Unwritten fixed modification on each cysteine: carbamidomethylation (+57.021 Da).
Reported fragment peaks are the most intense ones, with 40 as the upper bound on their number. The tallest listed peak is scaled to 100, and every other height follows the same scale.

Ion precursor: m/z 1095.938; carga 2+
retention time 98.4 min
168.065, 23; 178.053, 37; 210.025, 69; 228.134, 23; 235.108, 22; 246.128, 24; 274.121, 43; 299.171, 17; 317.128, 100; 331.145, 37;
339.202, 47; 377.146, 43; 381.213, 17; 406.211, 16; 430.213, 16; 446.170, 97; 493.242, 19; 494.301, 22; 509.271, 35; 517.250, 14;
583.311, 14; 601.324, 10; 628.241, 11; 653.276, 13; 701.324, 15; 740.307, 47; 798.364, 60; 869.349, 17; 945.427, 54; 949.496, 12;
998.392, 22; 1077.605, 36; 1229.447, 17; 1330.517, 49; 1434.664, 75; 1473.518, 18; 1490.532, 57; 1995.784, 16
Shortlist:
- [+43.0058]-LCLGDVCTCAEESCSMQK [medium, 75%]
- something else [very low, 25%]
Observed mass: 2189.861 Da
What each peak is: y3 = 406.21 | y4 = 493.24 | y5 = 653.28 | y6 = 740.31 | y7 = 869.35 | y8 = 998.39 | y10 = 1229.45 | y11 = 1330.52 | y12 = 1490.53 | b2 = 317.13 | b3 = 430.21 | b6 = 701.32 | y12-NH3 = 1473.52 | internal CLG = 331.15 | internal CLGD = 446.17

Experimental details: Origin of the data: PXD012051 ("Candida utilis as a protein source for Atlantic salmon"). Biological source: Salmo salar. The sample: material: blood plasma. The protein sample was treated with trypsin for digestion. Source instrument: Q Exactive.